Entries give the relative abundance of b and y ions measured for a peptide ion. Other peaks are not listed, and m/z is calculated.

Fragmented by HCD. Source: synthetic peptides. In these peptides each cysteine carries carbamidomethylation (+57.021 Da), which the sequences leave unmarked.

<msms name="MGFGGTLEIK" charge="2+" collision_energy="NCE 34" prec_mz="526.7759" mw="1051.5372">
<mass_to_charge>147.113 189.069 260.197 336.138 389.239 502.324 603.371 660.393 717.414 864.483 921.504</mass_to_charge>
<y>38 35 31 7 11 9 7 31 100 23 78</y>
<ion>"y1" "b2" "y2" "b3" "y3" "y4" "y5" "y6" "y7" "y8" "y9"</ion>
</msms>

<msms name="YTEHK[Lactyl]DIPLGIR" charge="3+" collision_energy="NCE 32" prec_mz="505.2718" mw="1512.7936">
<mass_to_charge>175.119 265.118 266.114 278.184 288.203 345.224 423.685 458.309 480.227 555.361 585.295 625.349 668.445 670.348 675.872 731.336 783.472 846.363 959.447 983.588</mass_to_charge>
<y>47 7 1 44 18 51 19 20 1 100 76 1 4 2 4 4 2 43 17 5</y>
<ion>"y1" "b2" "b4^2+" "y5^2+" "y2" "y3" "b6^2+" "y4" "b7^2+" "y5" "b9^2+" "y10^2+" "y6" "b11^2+" "y11^2+" "b5" "y7" "b6" "b7" "y8"</ion>
</msms>

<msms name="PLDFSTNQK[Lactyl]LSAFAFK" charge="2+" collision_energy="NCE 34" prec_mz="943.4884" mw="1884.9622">
<mass_to_charge>147.113 211.144 294.181 326.171 365.218 512.287 583.324 670.356 783.440 1111.615 1225.658 1326.705 1413.737</mass_to_charge>
<y>31 30 28 100 26 24 23 37 18 36 18 16 14</y>
<ion>"y1" "b2" "y2" "b3" "y3" "y4" "y5" "y6" "y7" "y9" "y10" "y11" "y12"</ion>
</msms>

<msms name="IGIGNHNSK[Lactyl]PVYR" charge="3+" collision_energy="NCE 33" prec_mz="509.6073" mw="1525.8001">
<mass_to_charge>171.113 175.119 267.655 338.182 437.251 534.303 536.780 593.802 622.313 678.855 706.363 707.365 734.420 793.395 821.452 935.495 1072.553 1243.618</mass_to_charge>
<y>21 50 6 13 8 100 28 9 26 20 3 91 17 7 41 59 11 3</y>
<ion>"b2" "y1" "y4^2+" "y2" "y3" "y4" "y8^2+" "y9^2+" "y10^2+" "y11^2+" "b7" "y12^2+" "y5" "b8" "y6" "y7" "y8" "y10"</ion>
</msms>

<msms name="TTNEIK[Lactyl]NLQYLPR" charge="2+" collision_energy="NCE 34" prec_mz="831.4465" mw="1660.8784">
<mass_to_charge>175.119 203.103 272.172 317.146 380.198 385.256 446.188 548.319 676.378 759.388 789.462 903.505 1103.621 1114.574 1216.705 1345.747 1459.790</mass_to_charge>
<y>45 7 50 5 3 23 25 25 26 12 27 69 100 4 49 15 12</y>
<ion>"y1" "b2" "y2" "b3" "b6^2+" "y3" "b4" "y4" "y5" "b6" "y6" "y7" "y8" "b9" "y9" "y10" "y11"</ion>
</msms>